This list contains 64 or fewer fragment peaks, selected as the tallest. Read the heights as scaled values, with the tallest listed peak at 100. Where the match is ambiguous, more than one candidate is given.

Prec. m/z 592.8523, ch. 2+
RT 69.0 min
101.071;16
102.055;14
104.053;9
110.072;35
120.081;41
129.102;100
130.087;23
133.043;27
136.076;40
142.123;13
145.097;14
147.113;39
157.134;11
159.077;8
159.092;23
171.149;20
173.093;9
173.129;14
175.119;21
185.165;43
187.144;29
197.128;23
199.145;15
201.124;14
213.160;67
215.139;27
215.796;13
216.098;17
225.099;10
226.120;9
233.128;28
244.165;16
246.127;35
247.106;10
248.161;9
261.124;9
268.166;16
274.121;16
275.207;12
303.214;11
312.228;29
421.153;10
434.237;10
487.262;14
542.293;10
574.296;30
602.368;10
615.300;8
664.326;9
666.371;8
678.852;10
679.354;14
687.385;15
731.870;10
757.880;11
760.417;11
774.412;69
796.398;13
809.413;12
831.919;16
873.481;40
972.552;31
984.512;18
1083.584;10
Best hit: LVVVSISPQSR (99%)
Mods: none; Molecular formula: C52H93N15O16; Backbone bonds with an ion: 7 of 10; From protein: Cytosolic iron-sulfur assembly component 3 (Ciao3, Q7TMW6); Precursor neutral mass: 1183.690 Da; Order not fixed by the main ion series: L1-V2, P8-S10
Peak identities: 101.07 imm. Q, 175.12 y(1), 185.17 a(2), 213.16 b(2), 312.23 b(3), 487.26 y(4), 574.30 y(5), 687.39 y(6), 774.41 y(7), 873.48 y(8), 972.55 y(9)

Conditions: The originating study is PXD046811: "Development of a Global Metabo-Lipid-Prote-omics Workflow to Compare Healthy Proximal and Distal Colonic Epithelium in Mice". In terms of species, the sample is from Mus musculus. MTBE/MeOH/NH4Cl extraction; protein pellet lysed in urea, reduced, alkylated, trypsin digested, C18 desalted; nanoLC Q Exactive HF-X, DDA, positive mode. The sample: genotype: wild type; health: healthy. Digestion was done with trypsin. Recorded with HCD fragmentation (instrument: Q Exactive HF-X).